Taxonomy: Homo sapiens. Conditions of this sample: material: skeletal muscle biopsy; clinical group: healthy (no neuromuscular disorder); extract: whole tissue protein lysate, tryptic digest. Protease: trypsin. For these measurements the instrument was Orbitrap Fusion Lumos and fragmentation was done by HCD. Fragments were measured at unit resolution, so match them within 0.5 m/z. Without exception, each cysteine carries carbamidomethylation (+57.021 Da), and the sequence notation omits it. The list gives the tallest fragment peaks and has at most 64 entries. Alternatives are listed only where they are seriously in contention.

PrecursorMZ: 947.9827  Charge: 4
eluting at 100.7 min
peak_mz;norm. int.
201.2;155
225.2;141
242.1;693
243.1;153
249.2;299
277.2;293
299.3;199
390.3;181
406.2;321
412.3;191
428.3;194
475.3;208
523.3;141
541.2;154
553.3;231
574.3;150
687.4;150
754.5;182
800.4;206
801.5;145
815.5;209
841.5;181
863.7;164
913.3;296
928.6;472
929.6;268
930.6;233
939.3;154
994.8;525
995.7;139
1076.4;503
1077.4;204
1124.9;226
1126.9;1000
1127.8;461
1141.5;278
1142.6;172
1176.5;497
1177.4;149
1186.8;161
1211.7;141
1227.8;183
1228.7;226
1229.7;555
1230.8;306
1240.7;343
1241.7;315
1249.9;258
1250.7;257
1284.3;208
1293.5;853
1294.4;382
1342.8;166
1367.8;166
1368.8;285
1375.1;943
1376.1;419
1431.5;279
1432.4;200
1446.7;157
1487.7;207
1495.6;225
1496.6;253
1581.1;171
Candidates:
1. IQSTAEGIQLYSFVTYYVEDLKVNWSHNGSAIR (prob. 99%)
Monoisotopic mass: 3787.8846 Da
Error: +4.5 ppm
Explained intensity: 53%
Bonds covered: 18 of 32
Protein: Myomesin-1 (MYOM1, P52179)
Residues: 1468-1500
Taxon: Homo sapiens
Residues the ladder does not order: I1-Q2, S3-G7, E19-L21, N24-W25, H27-R33
Identified fragments: 754.5 -> y7, 841.5 -> y8, 1141.5 -> y10, 1240.7 -> y11, 1368.8 -> y12, 863.7 -> y15++, 913.3 -> y16++, 994.8 -> y17++, 1076.4 -> y18++, 1126.9 -> y19++, 1176.5 -> y20++, 1249.9 -> y21++, 1293.5 -> y22++, 1375.1 -> y23++, 1431.5 -> y24++, 1495.6 -> y25++, 242.1 -> b2, 687.4 -> b7, 800.4 -> b8, 928.6 -> b9, 428.3 -> y4-H2O, 1284.3 -> y22-H2O++, 225.2 -> b2-NH3, 929.6 -> b9 iso1, 1142.6 -> y10 iso1, 1241.7 -> y11 iso1